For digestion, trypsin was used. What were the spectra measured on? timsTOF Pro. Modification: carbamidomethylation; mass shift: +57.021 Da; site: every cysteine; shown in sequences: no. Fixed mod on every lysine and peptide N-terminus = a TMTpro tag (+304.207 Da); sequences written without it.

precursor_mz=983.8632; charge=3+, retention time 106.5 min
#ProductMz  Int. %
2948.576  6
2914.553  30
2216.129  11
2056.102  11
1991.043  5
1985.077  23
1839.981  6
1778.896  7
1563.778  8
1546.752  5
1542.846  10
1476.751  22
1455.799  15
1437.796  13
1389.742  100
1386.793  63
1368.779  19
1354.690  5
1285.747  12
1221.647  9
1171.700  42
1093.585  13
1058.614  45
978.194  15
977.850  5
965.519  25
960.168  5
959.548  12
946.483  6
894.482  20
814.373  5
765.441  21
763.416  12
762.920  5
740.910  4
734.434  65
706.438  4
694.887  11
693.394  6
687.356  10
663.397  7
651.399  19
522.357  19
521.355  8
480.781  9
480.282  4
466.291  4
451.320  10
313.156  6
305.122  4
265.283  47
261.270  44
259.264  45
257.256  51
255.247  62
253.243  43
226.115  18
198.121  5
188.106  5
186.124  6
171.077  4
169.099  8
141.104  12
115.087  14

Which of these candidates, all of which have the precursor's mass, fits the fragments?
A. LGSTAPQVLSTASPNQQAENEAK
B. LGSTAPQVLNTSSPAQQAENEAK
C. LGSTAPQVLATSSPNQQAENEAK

It's B: LGSTAPQVLNTSSPAQQAENEAK. Compare the matched b and y ions: 19 for A, 24 for B and 19 for C.

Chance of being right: 99%
Fragment ions:
141.104  int(AP-CO)
169.099  int(AP)
451.320  y1+
522.357  y2+
651.399  y3+
663.397  b4+
706.438  a5+
734.434  b5+
765.441  y4+
894.482  y5+
946.483  y15++
959.548  b7+
965.519  y6+
977.850  parent-H2O+++
978.194  parent-NH3+++
1058.614  b8+
1093.585  y7+
1171.700  b9+
1221.647  y8+
1285.747  b10+
1368.779  b11-H2O+
1386.793  b11+
1389.742  y10+
1455.799  b12-H2O+
1476.751  y11+
1542.846  b13-H2O+
1546.752  y12-NH3+
1563.778  y12+
1778.896  y14+
1839.981  b16-NH3+
1985.077  b17+
1991.043  y16+
2056.102  b18+
2216.129  y18+